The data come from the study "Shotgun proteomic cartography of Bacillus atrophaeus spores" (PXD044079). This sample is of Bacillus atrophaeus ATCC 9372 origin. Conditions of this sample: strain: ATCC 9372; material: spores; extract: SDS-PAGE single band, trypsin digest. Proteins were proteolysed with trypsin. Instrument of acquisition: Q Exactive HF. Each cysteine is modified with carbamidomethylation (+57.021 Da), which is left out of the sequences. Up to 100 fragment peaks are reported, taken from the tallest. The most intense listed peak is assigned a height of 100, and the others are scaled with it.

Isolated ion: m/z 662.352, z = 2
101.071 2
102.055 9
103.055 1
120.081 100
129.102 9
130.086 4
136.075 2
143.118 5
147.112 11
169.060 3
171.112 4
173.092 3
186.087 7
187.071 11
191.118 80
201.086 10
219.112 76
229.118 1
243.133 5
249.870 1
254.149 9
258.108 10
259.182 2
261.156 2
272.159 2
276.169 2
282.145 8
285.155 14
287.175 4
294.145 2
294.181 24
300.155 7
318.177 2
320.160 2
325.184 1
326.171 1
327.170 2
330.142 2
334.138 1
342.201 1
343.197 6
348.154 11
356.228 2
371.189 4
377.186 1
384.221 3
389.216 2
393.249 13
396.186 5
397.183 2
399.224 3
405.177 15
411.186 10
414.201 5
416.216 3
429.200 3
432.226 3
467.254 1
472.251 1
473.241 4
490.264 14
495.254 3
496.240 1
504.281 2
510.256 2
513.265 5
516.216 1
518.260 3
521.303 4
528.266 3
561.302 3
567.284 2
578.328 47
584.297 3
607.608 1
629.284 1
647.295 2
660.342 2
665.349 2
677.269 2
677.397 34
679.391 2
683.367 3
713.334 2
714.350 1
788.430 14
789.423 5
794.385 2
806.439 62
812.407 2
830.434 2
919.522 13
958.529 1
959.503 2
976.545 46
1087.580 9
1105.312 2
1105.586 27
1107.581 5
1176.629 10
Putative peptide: FAEGIEVGQVFK 99%
PTMs: none
Formula: C62H94N14O18
Theoretical neutral mass: 1322.6871 Da
Protein's organism: Bacillus atrophaeus
Order taken from the database: none
Assigned peaks:
147.112 y1
294.181 y2
393.249 y3
521.303 y4
578.328 y5
677.397 y6
806.439 y7
919.522 y8
976.545 y9
1105.586 y10
1176.629 y11
219.112 b2
348.154 b3
405.177 b4
518.260 b5
129.102 y1-H2O
130.086 y1-NH3
276.169 y2-H2O
504.281 y4-NH3
561.302 y5-NH3
788.430 y7-H2O
958.529 y9-H2O
1087.580 y10-H2O
330.142 b3-H2O
191.118 a2
320.160 a3
490.264 a5
143.118 internal GI-CO
169.060 internal EG-H2O
171.112 internal GI
173.092 internal AE-CO
186.087 internal GQ
187.071 internal EG
201.086 internal AE
229.118 internal EV
243.133 internal IE
258.108 internal AEG
282.145 internal EGI-H2O
285.155 internal VGQ
300.155 internal EGI
342.201 internal IEV
371.189 internal AEGI
384.221 internal VGQV
399.224 internal GIEV
414.201 internal EVGQ
429.200 internal EGIE
432.226 internal GQVF
101.071 Imm-Q
102.055 Imm-E
120.081 Imm-F